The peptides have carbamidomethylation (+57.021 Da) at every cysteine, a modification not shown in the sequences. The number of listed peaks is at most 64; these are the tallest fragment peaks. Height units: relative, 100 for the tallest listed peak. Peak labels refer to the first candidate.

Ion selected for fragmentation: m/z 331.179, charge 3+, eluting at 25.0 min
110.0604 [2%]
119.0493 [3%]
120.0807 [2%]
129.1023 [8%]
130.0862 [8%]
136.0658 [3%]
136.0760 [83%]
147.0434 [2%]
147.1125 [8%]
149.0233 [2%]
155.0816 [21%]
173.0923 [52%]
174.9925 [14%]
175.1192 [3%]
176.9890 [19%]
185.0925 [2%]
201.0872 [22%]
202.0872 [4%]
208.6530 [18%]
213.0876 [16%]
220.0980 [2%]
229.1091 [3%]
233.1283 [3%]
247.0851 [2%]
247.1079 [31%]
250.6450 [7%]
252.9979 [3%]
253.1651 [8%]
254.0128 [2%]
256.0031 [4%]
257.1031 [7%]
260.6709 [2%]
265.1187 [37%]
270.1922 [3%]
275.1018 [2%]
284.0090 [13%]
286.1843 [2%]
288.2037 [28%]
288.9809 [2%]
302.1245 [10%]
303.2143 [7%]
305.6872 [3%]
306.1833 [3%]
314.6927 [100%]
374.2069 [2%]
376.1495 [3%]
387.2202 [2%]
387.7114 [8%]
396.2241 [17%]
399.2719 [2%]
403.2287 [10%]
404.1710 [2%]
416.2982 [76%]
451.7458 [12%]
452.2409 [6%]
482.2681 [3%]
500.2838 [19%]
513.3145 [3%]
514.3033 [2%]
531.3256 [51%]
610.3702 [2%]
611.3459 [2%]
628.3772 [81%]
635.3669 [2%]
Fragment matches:
y1-H2O 129.1023
y1-NH3 130.0862
immonium Y 136.0760
y1 147.1125
a2 173.0923
internal PD-CO 185.0925
b2 201.0872
y3²⁺ 208.6530
internal PD 213.0876
internal LR 270.1922
y2-NH3 286.1843
y2 303.2143
y5-H2O²⁺ 305.6872
y5-NH3²⁺ 306.1833
y5²⁺ 314.6927
internal YPD 376.1495
y6-H2O²⁺ 387.2202
y6-NH3²⁺ 387.7114
y6²⁺ 396.2241
y3-NH3 399.2719
y3 416.2982
y4-H2O 513.3145
y4-NH3 514.3033
y4 531.3256
y5-H2O 610.3702
y5-NH3 611.3459
y5 628.3772
Assignment: AEYPDLRK
Confidence: firm, 99%
Chemical formula: C44H70N12O14 | Monoisotopic mass: 990.5134 Da | Intensity explained: 66% | Bond coverage: 6 of 7 | Protein match: Creatine kinase U-type, mitochondrial (CKMT1A, P12532) | Protein positions: 51-58 | Measured neutral mass: 990.515 Da

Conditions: Organism(s): Homo sapiens. Ion dissociation was performed by HCD.